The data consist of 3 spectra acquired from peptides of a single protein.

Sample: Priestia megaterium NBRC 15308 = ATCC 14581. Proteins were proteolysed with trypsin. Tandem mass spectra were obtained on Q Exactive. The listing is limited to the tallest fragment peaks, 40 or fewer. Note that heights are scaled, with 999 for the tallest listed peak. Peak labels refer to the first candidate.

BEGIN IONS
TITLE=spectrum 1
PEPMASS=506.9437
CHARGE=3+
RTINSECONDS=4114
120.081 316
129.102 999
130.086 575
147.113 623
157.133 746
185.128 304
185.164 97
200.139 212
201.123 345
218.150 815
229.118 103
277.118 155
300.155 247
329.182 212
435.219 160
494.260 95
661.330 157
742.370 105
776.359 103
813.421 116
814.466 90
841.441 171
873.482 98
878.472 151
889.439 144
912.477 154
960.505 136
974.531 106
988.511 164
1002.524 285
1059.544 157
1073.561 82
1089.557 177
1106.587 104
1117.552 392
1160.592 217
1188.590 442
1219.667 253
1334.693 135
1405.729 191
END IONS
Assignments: y1 (147.113), y2 (218.150), y4 (494.260), y7 (878.472), y9 (1106.587), y10 (1219.667), y11 (1334.693), y12 (1405.729), b2 (185.128), b3 (300.155), y1-H2O (129.102), y1-NH3 (130.086), y2-H2O (200.139), y2-NH3 (201.123), y3-H2O (329.182), y9-NH3 (1089.557), a2 (157.133), int. DL (229.118), int. FE (277.118), immonium F (120.081)
Proposed sequence: IADLLDREVFEAK
Probability: 99%
Next best: none close

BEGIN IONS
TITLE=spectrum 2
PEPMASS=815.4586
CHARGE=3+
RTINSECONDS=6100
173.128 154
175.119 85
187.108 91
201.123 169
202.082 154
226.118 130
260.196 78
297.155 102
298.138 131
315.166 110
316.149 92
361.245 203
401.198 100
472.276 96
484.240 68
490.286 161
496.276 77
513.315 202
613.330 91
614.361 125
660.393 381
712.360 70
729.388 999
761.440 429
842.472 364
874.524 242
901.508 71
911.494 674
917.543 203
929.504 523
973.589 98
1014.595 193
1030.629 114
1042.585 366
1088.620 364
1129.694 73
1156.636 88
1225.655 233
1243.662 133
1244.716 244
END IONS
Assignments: y2 (260.196), y3 (361.245), y4 (490.286), y6 (660.393), y7 (761.440), y8 (874.524), y9 (973.589), y10 (1088.620), b5 (513.315), b6 (614.361), b7 (729.388), b8 (842.472), b9 (929.504), b10 (1042.585), b11 (1156.636), b12 (1243.662), y4-H2O (472.276), b7-NH3 (712.360), b9-H2O (911.494), b12-H2O (1225.655), b12-H2O++ (613.330), a9 (901.508), a10 (1014.595), int. LS-CO (173.128), int. VS (187.108), int. LS (201.123), int. NS (202.082), int. SLN-H2O (297.155), int. DLS-H2O (298.138), int. SLN (315.166), int. DLS (316.149)
Proposed sequence: RVSGITDLSLNSIDVLTGIETLK
Probability: 99%
Next best: none close

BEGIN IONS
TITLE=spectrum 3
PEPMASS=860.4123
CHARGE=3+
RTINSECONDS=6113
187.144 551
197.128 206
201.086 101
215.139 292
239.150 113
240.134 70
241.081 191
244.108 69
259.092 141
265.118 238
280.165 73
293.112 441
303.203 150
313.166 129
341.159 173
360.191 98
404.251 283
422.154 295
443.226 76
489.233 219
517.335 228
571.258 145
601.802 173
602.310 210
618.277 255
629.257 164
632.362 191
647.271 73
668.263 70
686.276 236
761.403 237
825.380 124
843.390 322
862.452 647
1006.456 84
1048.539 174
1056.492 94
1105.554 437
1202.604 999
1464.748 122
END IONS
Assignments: y3 (303.203), y4 (404.251), y5 (517.335), y6 (632.362), y7 (761.403), y8 (862.452), y9 (1048.539), y10 (1105.554), y11 (1202.604), y11++ (601.802), b2 (215.139), b6 (647.271), b8 (843.390), b9 (1006.456), b2-H2O (197.128), b6-H2O (629.257), b8-H2O (825.380), a2 (187.144), int. AE (201.086), int. EE-H2O (241.081), int. GW (244.108), int. EE (259.092), int. YE-CO (265.118), int. YE (293.112), int. PGW (341.159), int. PVY (360.191), int. YEE (422.154), int. EPVY (489.233), int. PVYEE (618.277), int. PGWTED (686.276), y11++ iso1 (602.310)
Proposed sequence: TLAECEPVYEELPGWTEDITGVK
Probability: 99%
Next best: none close

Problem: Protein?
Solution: Adenylosuccinate synthetase (purA, A0A0B6AKS1).

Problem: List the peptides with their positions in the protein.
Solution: IADLLDREVFEAK (147-159), RVSGITDLSLNSIDVLTGIETLK (319-341), TLAECEPVYEELPGWTEDITGVK (362-384).

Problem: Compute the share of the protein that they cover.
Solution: They cover 59 of 428 residues (14%).